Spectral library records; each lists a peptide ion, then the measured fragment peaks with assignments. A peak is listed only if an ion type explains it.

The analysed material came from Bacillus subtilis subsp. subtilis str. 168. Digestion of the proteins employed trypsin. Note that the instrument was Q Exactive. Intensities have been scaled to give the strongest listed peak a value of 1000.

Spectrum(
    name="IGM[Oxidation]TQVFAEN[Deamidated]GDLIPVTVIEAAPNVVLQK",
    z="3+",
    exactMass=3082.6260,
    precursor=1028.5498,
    m_z=[129.102, 130.086, 147.112, 169.134, 173.128, 197.128, 201.123, 212.103, 215.139, 242.149, 243.133, 254.150, 257.162, 258.144, 275.171, 280.165, 298.176, 311.172, 314.169, 314.207, 388.254, 397.246, 410.242, 443.250, 487.325, 510.327, 523.322, 529.247, 547.256, 639.367, 646.327, 651.379, 793.392, 797.488, 864.427, 868.524, 939.560, 993.470, 1068.597, 1181.681, 1280.527, 1381.797, 1393.616, 1488.681, 1506.726, 1577.914],
    intensity=[17, 23, 86, 333, 48, 283, 93, 55, 28, 49, 71, 46, 28, 68, 67, 1000, 409, 151, 16, 22, 201, 150, 141, 17, 107, 86, 50, 26, 35, 103, 130, 41, 55, 675, 52, 322, 293, 95, 322, 262, 45, 97, 149, 42, 360, 85],
    ion=["y(1)-H2O", "y(1)-NH3", "y(1)", "PV-CO internal", "VT-CO internal", "PV internal", "VT internal", "PN internal", "IE-CO internal", "LQ internal", "IE internal", "b(3)-CH4SO", "y(2)-H2O", "y(2)-NH3", "y(2)", "PVT-H2O internal", "PVT internal", "PNV internal", "IEA internal", "TVI internal", "y(3)", "PVTV internal", "PNVV internal", "TVIE internal", "y(4)", "PVTVI internal", "PNVVL internal", "b(5)-H2O", "b(5)", "PVTVIE internal", "b(6)", "PNVVLQ internal", "b(7)", "y(7)", "b(8)", "y(8)", "y(9)", "b(9)", "y(10)", "y(11)", "b(12)", "y(13)", "b(13)", "b(14)-H2O", "b(14)", "y(15)"]
)
Match confidence: fairly high, 95%